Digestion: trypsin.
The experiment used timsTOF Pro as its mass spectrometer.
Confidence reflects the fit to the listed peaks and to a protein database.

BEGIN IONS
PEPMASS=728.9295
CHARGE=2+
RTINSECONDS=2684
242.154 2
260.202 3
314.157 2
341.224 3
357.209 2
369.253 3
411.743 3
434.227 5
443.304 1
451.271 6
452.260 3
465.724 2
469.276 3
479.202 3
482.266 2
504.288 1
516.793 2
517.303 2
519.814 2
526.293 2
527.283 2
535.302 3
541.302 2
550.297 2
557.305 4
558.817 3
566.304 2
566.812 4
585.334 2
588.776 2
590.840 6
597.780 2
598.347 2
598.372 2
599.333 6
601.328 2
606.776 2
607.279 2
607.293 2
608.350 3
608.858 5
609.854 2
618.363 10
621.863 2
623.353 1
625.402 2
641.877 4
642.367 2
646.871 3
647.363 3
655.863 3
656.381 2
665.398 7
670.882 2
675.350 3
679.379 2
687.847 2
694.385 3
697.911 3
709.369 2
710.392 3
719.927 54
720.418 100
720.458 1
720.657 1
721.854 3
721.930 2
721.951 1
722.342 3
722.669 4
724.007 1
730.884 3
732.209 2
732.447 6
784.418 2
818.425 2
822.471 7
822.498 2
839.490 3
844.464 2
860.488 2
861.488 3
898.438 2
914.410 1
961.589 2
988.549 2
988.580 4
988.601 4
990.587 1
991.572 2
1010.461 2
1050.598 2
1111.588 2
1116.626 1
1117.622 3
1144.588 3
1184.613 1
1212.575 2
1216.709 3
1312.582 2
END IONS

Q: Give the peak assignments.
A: b2 242.154, y2 260.202, b3 341.224, b7-NH3++ 411.743, b4-H2O 451.271, b4 469.276, y4-NH3 504.288, b9-H2O++ 516.793, y9++ 558.817, b10++ 599.333, y5-NH3 601.328, y10++ 608.350, y5 618.363, b11-H2O++ 646.871, b11-NH3++ 647.363, y11-NH3++ 656.381, precursor-H2O++ 719.927, precursor-NH3++ 720.418, b7-NH3 822.471, b7 839.490, y7 860.488, y8 988.580, b9 1050.598, y9 1116.626

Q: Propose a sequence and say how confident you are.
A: QLVQKELPNFLK
Confidence in the match: 98%

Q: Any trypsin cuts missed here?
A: 1 skipped, after K5.

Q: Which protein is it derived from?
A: Protein S100-A9 (S100A9, P28783), residues 39 to 50.

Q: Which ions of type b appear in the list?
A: b2, b3, b4, b7, b9 and b10.